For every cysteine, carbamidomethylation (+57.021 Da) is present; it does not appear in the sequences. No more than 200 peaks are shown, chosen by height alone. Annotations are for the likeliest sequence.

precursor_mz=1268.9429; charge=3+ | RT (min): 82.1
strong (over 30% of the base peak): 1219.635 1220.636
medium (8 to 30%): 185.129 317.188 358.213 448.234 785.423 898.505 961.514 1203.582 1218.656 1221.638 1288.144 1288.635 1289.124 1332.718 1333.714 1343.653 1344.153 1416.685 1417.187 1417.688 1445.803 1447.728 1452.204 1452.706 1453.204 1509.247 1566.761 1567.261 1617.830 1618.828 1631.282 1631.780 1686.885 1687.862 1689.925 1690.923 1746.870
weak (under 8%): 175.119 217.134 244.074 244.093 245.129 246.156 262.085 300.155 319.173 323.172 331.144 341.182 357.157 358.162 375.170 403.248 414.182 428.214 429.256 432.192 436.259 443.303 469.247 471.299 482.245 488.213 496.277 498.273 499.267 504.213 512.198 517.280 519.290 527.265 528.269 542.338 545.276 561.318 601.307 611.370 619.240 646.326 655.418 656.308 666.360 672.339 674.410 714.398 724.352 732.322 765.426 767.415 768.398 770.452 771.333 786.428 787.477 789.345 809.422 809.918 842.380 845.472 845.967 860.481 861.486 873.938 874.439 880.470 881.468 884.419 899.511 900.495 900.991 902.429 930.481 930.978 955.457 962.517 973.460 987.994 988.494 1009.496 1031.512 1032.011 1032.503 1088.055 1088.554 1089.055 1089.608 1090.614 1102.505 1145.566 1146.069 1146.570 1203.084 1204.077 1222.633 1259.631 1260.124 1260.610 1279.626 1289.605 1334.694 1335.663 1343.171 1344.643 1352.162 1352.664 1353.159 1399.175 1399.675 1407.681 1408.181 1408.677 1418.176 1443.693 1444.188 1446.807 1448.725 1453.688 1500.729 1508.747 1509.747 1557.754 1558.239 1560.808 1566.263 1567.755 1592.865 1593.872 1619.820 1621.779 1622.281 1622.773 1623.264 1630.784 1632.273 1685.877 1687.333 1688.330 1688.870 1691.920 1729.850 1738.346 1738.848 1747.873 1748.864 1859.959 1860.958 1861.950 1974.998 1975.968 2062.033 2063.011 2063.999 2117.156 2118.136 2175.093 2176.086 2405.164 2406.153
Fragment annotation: y1 175.119; y2 246.156; y4 448.234; y5 561.318; y6 674.410; y9 961.514; y10 1089.608; y11 1218.656; y13 1447.728; y14 1560.808; y15 1617.830; y15²⁺ 809.422; y16 1746.870; y16²⁺ 873.938; y17 1859.959; y17²⁺ 930.481; y18 1974.998; y18²⁺ 987.994; y19 2062.033; y19²⁺ 1031.512; y20 2175.093; y20²⁺ 1088.055; y21²⁺ 1145.566; y22 2405.164; y22²⁺ 1203.084; y23²⁺ 1259.631; y24²⁺ 1288.144; y25²⁺ 1352.162; y26²⁺ 1416.685; y27²⁺ 1452.204; y28²⁺ 1508.747; y31²⁺ 1687.333; b3 331.144; b4 432.192; b5 545.276; b7 789.345; b8 902.429; b9 973.460; b10 1102.505; y16-NH3 1729.850; y24-NH3²⁺ 1279.626; y25-H2O²⁺ 1343.171; y25-NH3²⁺ 1343.653; y26-H2O²⁺ 1407.681; y27-NH3²⁺ 1443.693; y30-H2O²⁺ 1621.779; b4-H2O 414.182; b5-H2O 527.265; b6-H2O 656.308; b7-H2O 771.333; b8-H2O 884.419; b9-H2O 955.457; a5 517.280; a8 874.439; LA internal 185.129; IM-CO internal 217.134; CT-H2O internal 244.074; IM internal 245.129; CT internal 262.085; DLA internal 300.155; ICT-H2O internal 357.157; LED internal 358.162; LIM internal 358.213; ICT internal 375.170; EQGI internal 428.214; LIMA internal 429.256; CTLE internal 504.213; b5-H2O 13C 528.269; y15²⁺ 13C 809.918; y17²⁺ 13C 930.978; y9 13C 962.517; y18²⁺ 13C 988.494; y19²⁺ 13C 1032.011; y19²⁺ 13C2 1032.503; y20²⁺ 13C 1088.554; y20²⁺ 13C2 1089.055; y10 13C 1090.614; y21²⁺ 13C 1146.069; y21²⁺ 13C2 1146.570; y22²⁺ 13C 1203.582; y22²⁺ 13C2 1204.077; y23²⁺ 13C 1260.124; y23²⁺ 13C2 1260.610; y24²⁺ 13C 1288.635; y24²⁺ 13C2 1289.124; y24²⁺ 13C3 1289.605; y25-NH3²⁺ 13C 1344.153; y25-NH3²⁺ 13C2 1344.643; y25²⁺ 13C 1352.664; y25²⁺ 13C2 1353.159; y26-H2O²⁺ 13C 1408.181; y26-H2O²⁺ 13C2 1408.677; y26²⁺ 13C 1417.187; y26²⁺ 13C2 1417.688; y26²⁺ 13C3 1418.176; y27-NH3²⁺ 13C 1444.188; y13 13C 1448.725; y27²⁺ 13C 1452.706; y27²⁺ 13C2 1453.204; y27²⁺ 13C3 1453.688; y28²⁺ 13C 1509.247; y28²⁺ 13C2 1509.747; y15 13C 1618.828; y15 13C2 1619.820; y30-H2O²⁺ 13C 1622.281; y30-H2O²⁺ 13C2 1622.773; y30-H2O²⁺ 13C3 1623.264; y16 13C 1747.873; y16 13C2 1748.864; y17 13C 1860.958; y17 13C2 1861.950; y19 13C 2063.011; y19 13C2 2063.999; y20 13C 2176.086; y22 13C 2406.153
Sequence: GICTLEDLAEQGIDDLSDIEGLNDEKTGELIMAAR
How sure: very strong, 99%
PTMs: only the fixed ones | Elemental formula: C158H262N42O62S2 | Theoretical neutral mass: 3803.8081 Da | Organism: Photorhabdus laumondii

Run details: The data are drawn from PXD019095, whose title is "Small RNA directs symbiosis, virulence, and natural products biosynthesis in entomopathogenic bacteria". The sample was obtained from Photorhabdus laumondii. Cell pellets lysed in deoxycholate buffer, reduced with TCEP, alkylated with chloroacetamide, trypsin digested, desalted on C18 spin columns; nanoLC C18 30 min gradient on Q Exactive Plus, label-free quantification. The proteins were cleaved with trypsin.